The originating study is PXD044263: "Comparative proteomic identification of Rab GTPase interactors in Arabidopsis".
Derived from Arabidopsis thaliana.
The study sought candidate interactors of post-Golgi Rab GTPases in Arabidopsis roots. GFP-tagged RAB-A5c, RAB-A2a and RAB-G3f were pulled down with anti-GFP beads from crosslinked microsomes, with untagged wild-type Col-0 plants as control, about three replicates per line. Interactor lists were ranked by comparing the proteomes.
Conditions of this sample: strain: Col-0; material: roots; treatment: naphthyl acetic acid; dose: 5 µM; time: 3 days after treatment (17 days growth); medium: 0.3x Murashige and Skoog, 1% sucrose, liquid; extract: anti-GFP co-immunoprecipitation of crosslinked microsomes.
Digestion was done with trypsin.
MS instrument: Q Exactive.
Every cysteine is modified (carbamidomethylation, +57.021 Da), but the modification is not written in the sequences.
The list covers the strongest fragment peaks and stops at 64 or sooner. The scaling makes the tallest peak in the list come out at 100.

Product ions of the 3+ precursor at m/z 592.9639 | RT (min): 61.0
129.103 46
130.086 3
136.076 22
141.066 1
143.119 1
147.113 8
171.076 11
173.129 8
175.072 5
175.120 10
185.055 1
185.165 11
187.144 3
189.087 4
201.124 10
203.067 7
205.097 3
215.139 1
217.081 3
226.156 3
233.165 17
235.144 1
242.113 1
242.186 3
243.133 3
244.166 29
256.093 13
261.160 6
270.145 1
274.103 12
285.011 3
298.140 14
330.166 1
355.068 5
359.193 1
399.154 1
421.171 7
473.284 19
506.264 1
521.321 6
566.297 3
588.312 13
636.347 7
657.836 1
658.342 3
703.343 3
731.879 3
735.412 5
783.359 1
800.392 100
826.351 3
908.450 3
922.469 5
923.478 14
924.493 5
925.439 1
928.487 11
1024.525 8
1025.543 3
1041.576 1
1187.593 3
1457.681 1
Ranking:
- DSLFGTDLKPDDAINR - 99%
Calculated mass: 1775.8690 Da; Observed mass: 1775.870 Da; Order not fixed by the main ion series: D1-S2, L3-F4, G5-D7, A13-N15
Annotated peaks:
129.103 46 unknown
130.086 3 unknown
136.076 22 unknown
141.066 1 unknown
143.119 1 unknown
147.113 8 unknown
171.076 11 unknown
173.129 8 unknown
175.072 5 a2+
175.120 10 y1+
185.055 1 b2-H2O+
185.165 11 unknown
187.144 3 unknown
189.087 4 unknown
201.124 10 unknown
203.067 7 b2+
205.097 3 unknown
215.139 1 unknown
217.081 3 unknown
226.156 3 unknown
233.165 17 unknown
235.144 1 unknown
242.113 1 unknown
242.186 3 unknown
243.133 3 unknown
244.166 29 unknown
256.093 13 int(GTD-H2O)
261.160 6 unknown
270.145 1 unknown
274.103 12 int(GTD)
285.011 3 unknown
298.140 14 b3-H2O+
330.166 1 int(TDL)
355.068 5 unknown
359.193 1 unknown
399.154 1 int(PDDA)
421.171 7 int(FGTD)
473.284 19 y4+
506.264 1 unknown
521.321 6 unknown
566.297 3 unknown
588.312 13 y5+
636.347 7 unknown
657.836 1 y12++
658.342 3 unknown
703.343 3 y6+
731.879 3 unknown
735.412 5 unknown
783.359 1 y7-NH3+
800.392 100 y7+
826.351 3 unknown
908.450 3 unknown
922.469 5 unknown
923.478 14 unknown
924.493 5 unknown
925.439 1 unknown
928.487 11 y8+
1024.525 8 unknown
1025.543 3 unknown
1041.576 1 y9+
1187.593 3 unknown
1457.681 1 unknown